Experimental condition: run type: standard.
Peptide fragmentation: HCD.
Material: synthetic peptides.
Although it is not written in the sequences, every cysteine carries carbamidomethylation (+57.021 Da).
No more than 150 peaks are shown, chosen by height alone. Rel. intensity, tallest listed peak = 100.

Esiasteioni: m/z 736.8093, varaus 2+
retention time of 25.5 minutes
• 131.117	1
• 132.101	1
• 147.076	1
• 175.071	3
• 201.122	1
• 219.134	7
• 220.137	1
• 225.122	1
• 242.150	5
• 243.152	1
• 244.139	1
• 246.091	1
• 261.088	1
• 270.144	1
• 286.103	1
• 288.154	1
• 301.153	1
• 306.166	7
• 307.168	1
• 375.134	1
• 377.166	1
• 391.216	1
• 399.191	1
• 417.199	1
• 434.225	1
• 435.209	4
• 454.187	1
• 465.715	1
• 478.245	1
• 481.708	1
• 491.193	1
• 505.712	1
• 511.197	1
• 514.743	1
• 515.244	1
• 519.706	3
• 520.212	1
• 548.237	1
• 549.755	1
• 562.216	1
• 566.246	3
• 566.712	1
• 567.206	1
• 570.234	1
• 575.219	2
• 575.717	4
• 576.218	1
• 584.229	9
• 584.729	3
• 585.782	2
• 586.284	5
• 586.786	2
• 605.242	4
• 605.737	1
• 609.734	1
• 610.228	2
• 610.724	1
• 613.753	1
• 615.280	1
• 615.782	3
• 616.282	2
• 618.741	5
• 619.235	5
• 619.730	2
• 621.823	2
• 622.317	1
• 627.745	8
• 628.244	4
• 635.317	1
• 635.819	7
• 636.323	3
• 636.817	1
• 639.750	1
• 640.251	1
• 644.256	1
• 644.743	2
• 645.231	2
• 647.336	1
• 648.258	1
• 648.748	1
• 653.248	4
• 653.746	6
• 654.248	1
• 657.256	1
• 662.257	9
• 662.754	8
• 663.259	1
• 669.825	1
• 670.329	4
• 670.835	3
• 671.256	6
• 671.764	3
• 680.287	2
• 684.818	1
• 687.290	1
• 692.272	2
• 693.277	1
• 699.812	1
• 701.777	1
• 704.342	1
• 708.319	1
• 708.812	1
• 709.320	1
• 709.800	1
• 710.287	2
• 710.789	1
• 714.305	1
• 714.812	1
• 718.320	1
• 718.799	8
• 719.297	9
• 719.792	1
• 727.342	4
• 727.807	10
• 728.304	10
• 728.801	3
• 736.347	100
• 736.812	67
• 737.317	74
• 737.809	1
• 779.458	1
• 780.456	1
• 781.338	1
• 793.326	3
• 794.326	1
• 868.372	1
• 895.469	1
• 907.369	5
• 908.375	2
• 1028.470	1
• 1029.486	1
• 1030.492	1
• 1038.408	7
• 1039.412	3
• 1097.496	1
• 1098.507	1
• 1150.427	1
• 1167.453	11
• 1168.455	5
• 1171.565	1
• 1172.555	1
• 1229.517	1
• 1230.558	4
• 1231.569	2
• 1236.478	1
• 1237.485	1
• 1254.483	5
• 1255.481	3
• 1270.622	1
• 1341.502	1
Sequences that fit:
- SRCSNSTNMESSL (confident, 99%)
Modified residues: only the fixed ones | Matched intensity: 58% | Backbone bonds with an ion: 9 of 12 | Precursor neutral mass: 1471.604 Da
Ions assigned: [(132.101, "y1"), (147.076, "SS-CO internal"), (175.071, "SS internal"), (201.122, "y2-H2O"), (219.134, "y2"), (220.137, "y2 M+1"), (244.139, "b2"), (246.091, "NM internal"), (261.088, "ME internal"), (288.154, "y3-H2O"), (306.166, "y3"), (307.168, "y3 M+1"), (375.134, "NME internal"), (417.199, "y4-H2O"), (435.209, "y4"), (454.187, "b8^2"), (511.197, "b9-NH3^2"), (519.706, "b9^2"), (520.212, "b9^2 M+1"), (548.237, "y5-H2O"), (566.246, "y5"), (575.219, "b10-H2O^2"), (575.717, "b10-NH3^2"), (576.218, "b10-NH3^2 M+1"), (584.229, "b10^2"), (584.729, "b10^2 M+1"), (605.242, "b5"), (618.741, "b11-H2O^2"), (619.235, "b11-NH3^2"), (627.745, "b11^2"), (628.244, "b11^2 M+1"), (662.257, "b12-H2O^2"), (662.754, "b12-H2O^2 M+1"), (663.259, "b12-H2O^2 M+2"), (671.256, "b12^2"), (671.764, "b12^2 M+1"), (680.287, "y6"), (692.272, "b6"), (693.277, "b6 M+1"), (727.807, "precursor-H2O^2"), (728.304, "precursor-NH3^2"), (728.801, "precursor-NH3^2 M+1"), (736.812, "precursor^2"), (737.317, "precursor^2 M+1"), (781.338, "y7"), (793.326, "b7"), (794.326, "b7 M+1"), (868.372, "y8"), (907.369, "b8"), (908.375, "b8 M+1"), (1038.408, "b9"), (1039.412, "b9 M+1"), (1150.427, "b10-NH3"), (1167.453, "b10"), (1168.455, "b10 M+1"), (1236.478, "b11-H2O"), (1237.485, "b11-H2O M+1"), (1254.483, "b11"), (1255.481, "b11 M+1"), (1341.502, "b12")]